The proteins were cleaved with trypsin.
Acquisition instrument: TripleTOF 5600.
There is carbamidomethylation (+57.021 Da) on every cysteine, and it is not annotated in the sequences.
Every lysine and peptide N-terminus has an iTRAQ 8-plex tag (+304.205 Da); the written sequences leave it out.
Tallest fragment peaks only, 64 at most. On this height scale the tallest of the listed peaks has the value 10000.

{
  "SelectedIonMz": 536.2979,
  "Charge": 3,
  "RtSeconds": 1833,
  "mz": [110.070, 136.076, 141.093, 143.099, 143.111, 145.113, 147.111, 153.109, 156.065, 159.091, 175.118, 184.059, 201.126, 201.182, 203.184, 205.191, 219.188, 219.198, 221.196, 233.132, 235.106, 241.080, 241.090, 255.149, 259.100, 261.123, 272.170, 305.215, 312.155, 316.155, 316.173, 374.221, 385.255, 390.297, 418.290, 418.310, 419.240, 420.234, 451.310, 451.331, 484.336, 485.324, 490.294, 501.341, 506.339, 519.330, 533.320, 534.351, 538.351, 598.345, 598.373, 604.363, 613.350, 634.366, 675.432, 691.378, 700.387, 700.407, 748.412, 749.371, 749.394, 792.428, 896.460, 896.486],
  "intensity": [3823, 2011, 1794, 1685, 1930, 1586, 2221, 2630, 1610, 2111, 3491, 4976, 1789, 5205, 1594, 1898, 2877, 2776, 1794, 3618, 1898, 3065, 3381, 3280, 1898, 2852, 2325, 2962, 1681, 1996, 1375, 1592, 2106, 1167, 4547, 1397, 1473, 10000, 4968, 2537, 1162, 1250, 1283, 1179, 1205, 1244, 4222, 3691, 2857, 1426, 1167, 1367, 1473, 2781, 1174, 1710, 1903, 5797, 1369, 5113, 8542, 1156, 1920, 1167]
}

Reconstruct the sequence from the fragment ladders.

With a charge of 3+, the precursor at m/z 536.2979 amounts to 1605.872 Da as a neutral molecule.

b ladder, starting at 1.007 for a proton, read from the N-terminus:
b1 420.234: +419.227 = D with the terminal +304.21
b2 533.320: +113.086 = L/I
b3 634.366: +101.046 = T
b4 749.394: +115.028 = D
b5 896.460: +147.066 = F
How far from the last b ion to MH+ minus water? 692.41 = an unassigned stretch

From these steps alone: DLTDF[692.41 Da]. Read L as L or I.

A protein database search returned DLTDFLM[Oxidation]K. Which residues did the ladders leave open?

The gap of 692.41 is LM[Oxidation]K[iTRAQ8plex], calculated 692.420.
Calculated mass 1605.890 Da; observed 1605.872 Da.

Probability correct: 99%
Marked peaks: 420.23 is b1 | 451.31 is y1 | 533.32 is b2 | 534.35 is y2-CH4SO | 598.35 is y2 | 634.37 is b3 | 749.39 is b4 | 896.46 is b5